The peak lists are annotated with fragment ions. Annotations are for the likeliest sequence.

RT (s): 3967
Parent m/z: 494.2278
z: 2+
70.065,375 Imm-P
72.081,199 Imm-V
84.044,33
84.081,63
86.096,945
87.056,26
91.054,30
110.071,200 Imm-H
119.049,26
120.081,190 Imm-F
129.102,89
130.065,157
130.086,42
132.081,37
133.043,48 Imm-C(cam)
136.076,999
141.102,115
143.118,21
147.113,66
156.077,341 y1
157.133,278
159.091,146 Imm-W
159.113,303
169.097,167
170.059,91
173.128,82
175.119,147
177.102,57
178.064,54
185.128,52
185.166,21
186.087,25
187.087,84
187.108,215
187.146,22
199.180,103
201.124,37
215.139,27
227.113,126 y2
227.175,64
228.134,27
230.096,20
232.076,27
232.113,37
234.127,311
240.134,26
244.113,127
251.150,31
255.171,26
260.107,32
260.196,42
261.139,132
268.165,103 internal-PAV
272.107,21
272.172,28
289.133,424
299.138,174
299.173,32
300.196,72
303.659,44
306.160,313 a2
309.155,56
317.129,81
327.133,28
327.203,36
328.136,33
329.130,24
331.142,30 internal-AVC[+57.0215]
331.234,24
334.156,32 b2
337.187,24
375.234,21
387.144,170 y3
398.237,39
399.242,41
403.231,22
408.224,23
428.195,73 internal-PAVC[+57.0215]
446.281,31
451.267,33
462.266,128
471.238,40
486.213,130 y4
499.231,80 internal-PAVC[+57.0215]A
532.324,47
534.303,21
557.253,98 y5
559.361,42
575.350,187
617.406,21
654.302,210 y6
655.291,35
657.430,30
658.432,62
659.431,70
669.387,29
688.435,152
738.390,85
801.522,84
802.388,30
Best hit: WFPAVC[+57.0215]AH
Assignment confidence: fairly confident
PTMs: carbamidomethylation on C6 | Calculated monoisotopic mass: 986.4433 Da | Bond coverage: 6 of 7 | Protein: Double-stranded RNA-specific adenosine deaminase (ADAR, P55265) | Taxon: Homo sapiens | Neutral mass: 986.441 Da | Stretches of unproven order: W1-F2

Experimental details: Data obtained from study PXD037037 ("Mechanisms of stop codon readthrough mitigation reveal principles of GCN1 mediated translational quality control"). Species in the dataset: Caenorhabditis elegans and Homo sapiens. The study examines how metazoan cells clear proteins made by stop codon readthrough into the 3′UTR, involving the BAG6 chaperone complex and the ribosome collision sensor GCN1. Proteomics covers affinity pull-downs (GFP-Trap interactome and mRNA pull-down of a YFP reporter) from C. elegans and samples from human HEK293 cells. Digestion was done with trypsin. The instrument was Q Exactive HF, and the fragmentation method was HCD.